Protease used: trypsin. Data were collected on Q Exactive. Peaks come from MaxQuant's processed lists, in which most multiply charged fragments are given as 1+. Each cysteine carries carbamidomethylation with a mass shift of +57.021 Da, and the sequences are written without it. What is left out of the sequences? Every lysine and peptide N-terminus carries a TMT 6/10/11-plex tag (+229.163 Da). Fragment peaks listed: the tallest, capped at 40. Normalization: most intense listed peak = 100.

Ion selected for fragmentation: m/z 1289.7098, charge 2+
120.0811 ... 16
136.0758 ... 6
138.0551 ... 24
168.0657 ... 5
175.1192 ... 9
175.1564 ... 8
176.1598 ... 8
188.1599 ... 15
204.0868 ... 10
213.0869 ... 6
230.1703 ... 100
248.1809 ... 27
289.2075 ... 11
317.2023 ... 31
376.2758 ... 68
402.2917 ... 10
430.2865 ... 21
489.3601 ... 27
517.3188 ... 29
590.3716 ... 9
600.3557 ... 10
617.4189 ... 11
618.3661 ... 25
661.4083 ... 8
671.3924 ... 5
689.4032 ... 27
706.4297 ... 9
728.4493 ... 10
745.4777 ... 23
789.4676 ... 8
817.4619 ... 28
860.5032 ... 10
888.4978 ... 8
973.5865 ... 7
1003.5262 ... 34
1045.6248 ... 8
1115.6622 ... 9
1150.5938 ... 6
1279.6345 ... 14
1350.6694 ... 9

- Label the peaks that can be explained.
  y1 at 376.2758, y2 at 489.3601, y3 at 617.4189, y4 at 745.4777, y5 at 860.5032, y6 at 973.5865, y8 at 1115.6622, b1 at 317.2023, b2 at 430.2865, b3 at 517.3188, b4 at 618.3661, b5 at 689.4032, b6 at 817.4619, b7 at 888.4978, b8 at 1003.5262, b9 at 1150.5938, b10 at 1279.6345, b11 at 1350.6694, y4-17 at 728.4493, b4-18 at 600.3557, b5-18 at 671.3924, a1 at 289.2075, a2 at 402.2917, a4 at 590.3716, a5 at 661.4083, a6 at 789.4676, imm. F at 120.0811, whole tag at 230.1703

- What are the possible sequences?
  SLSTAQADFEALAALDQQIK (99%)

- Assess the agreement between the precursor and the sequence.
  The m/z should be 1289.7101 in theory, so the error is -0.2 ppm.